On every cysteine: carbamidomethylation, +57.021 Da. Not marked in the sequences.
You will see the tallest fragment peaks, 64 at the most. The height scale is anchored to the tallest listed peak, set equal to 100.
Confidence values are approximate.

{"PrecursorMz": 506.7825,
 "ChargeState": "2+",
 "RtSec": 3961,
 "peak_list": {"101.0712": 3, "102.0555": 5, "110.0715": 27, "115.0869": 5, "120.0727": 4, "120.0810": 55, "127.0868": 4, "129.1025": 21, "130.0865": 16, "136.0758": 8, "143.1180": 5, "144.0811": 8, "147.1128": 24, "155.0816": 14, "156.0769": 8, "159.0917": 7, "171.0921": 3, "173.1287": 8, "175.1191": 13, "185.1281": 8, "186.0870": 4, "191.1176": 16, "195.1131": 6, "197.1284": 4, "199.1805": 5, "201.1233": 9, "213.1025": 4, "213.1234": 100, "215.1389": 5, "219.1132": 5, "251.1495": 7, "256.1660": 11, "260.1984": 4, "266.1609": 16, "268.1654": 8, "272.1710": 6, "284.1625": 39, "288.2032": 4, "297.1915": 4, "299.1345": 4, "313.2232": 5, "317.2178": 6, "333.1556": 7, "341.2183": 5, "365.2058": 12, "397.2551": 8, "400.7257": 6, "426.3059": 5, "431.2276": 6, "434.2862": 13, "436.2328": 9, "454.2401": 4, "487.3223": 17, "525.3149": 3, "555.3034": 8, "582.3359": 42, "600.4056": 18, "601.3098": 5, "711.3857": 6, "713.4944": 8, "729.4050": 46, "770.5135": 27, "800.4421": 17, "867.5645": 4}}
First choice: [Formyl]-LAAFGQLHK (prob. 90%)
Modifications: formylation on the N-terminus | Theoretical neutral mass: 1011.5502 Da | Bond coverage: 6 of 8 | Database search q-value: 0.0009 | Protein match: Interleukin enhancer-binding factor 3 (ILF3, Q12906) | Position in protein: 324-332 | Organism: Homo sapiens | Residues whose order the peaks leave open: L1-A2, L7-H8
Peaks accounted for: 101.07 is Imm-Q | 110.07 is Imm-H | 120.08 is Imm-F | 129.10 is y_1-H2O | 130.09 is y_1-NH3 | 147.11 is y_1 | 185.13 is a_2 | 186.09 is GQ internal | 191.12 is AF-CO internal | 195.11 is b_2-H2O | 213.12 is b_2 | 219.11 is AF internal | 251.15 is LH internal | 256.17 is a_3 | 266.16 is y_2-H2O | 284.16 is b_3 | 333.16 is FGQ internal | 365.21 is y_6 2+ | 397.26 is y_3 | 400.73 is y_7 2+ | 431.23 is b_4 | 436.23 is GQLH internal | 525.31 is y_4 | 582.34 is y_5 | 711.39 is b_7-H2O | 800.44 is y_7

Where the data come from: The sample derives from Homo sapiens. Sample conditions: strain: VCaP; material: prostate cancer cell line. Enzymatic digestion was performed using trypsin. Run on Q Exactive Plus, fragmented with HCD.